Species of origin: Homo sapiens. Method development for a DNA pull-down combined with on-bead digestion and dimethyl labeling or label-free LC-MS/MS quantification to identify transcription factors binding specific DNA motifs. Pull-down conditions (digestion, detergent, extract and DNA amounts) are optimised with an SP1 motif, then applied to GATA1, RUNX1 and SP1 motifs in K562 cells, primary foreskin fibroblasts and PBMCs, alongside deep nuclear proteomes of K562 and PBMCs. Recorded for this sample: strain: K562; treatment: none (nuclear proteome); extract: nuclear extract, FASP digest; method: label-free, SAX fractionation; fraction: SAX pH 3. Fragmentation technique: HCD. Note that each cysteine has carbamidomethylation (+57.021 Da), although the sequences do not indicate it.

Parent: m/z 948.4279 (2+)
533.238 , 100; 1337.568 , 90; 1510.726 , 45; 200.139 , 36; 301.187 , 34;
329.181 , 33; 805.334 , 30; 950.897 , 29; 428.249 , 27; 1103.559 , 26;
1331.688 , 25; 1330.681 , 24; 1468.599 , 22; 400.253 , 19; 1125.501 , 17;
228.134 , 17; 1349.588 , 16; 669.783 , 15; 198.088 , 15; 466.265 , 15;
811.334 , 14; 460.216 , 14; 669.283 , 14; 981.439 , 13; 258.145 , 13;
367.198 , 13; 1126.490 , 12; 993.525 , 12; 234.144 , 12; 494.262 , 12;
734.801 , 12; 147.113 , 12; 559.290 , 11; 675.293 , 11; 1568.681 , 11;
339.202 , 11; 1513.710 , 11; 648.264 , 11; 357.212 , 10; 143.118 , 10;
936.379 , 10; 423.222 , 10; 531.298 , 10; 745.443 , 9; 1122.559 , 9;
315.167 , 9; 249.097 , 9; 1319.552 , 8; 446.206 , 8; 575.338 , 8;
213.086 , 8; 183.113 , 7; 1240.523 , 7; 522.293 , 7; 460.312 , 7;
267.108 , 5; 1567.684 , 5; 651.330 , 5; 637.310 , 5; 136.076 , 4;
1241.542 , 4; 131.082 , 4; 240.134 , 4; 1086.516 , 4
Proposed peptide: ASGIVMPDGSGIYDPCEK [secure]
Precursor error: -1.5 ppm | Explained intensity: 52% | From protein: Interleukin enhancer-binding factor 3 (ILF3, Q12906) | Protein's organism: Homo sapiens
Identified fragments: a2 (131.08), Y immonium (136.08), y1 (147.11), b3-H2O (198.09), PD internal (213.09), y2-H2O (258.15), a4 (301.19), GSGI internal (315.17), b4 (329.18), SGIV internal (357.21), a5 (400.25), b5 (428.25), a6 (531.30), y4 (533.24), b6 (559.29), y5 (648.26), y12++ (669.28), y12++ iso1 (669.78), y13++ (734.80), y6 (811.33), y8 (981.44), y10 (1125.50), y11 (1240.52), y12-H2O (1319.55), y12 (1337.57), y13 (1468.60), y14 (1567.68)